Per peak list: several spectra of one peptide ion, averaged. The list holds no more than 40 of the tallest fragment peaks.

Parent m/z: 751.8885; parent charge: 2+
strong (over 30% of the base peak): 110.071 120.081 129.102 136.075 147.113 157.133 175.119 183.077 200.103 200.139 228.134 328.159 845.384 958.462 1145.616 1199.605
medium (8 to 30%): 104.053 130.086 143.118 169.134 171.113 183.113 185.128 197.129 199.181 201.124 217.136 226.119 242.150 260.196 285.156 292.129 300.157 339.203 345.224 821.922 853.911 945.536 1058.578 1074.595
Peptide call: DELSEEDKLVVAR (prob. 90%)
Mods: none; Chemical formula: C63H107N17O25; Bond coverage: 4 of 12; Protein: ATP synthase subunit beta (atpD, P0ABB4); Residues: 381-393; Residues whose order the peaks leave open: D1-L3, E5-V10, V11-A12
What each peak is: y1 (175.119), y3 (345.224), y9 (1058.578), y10 (1145.616)

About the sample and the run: The origin of the sample is Escherichia coli. MS2 fragmentation method: HCD.